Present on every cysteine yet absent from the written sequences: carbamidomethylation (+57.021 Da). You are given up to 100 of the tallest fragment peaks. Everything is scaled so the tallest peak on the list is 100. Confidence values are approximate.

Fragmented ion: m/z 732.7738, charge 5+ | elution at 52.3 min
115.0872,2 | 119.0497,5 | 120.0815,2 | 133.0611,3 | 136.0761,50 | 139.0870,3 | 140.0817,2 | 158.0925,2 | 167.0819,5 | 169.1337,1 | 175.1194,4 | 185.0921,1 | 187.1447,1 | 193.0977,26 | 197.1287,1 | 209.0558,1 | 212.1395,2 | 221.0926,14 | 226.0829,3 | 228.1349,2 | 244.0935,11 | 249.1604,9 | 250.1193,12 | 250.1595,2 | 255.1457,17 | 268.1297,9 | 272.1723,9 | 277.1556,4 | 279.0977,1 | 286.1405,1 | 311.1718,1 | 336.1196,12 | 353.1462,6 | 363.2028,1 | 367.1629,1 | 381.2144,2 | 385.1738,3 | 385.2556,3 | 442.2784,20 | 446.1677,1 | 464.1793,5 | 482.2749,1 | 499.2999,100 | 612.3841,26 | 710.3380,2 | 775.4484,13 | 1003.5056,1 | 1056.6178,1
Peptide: GYDQPGTEPLDLHNNGHTVQLSLPSTLYLGGLPR
Confidence: highly likely
Molecular formula: C162H251N45O52 | Matched intensity: 87% | Bond coverage: 10 of 33 | Protein: Carbonic anhydrase 14 (CA14, Q9ULX7) | Residues: 68-101 | Neutral mass: 3658.833 Da
Peaks accounted for: 175.1194: y1; 272.1723: y2; 385.2556: y3; 442.2784: y4; 499.2999: y5; 612.3841: y6; 775.4484: y7; 221.0926: b2; 336.1196: b3; 464.1793: b4; 158.0925: y1-NH3; 255.1457: y2-NH3; 482.2749: y5-NH3; 446.1677: b4-H2O; 193.0977: a2; 167.0819: int(PS-H2O); 185.0921: int(PS); 228.1349: int(VQ); 244.0935: int(DQ); 249.1604: int(LY-CO); 268.1297: int(PST-H2O); 277.1556: int(LY); 279.0977: int(YD); 286.1405: int(PST); 385.1738: int(PGTE); 136.0761: imm. Y

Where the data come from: Sample: Homo sapiens. Peptide fragmentation: HCD.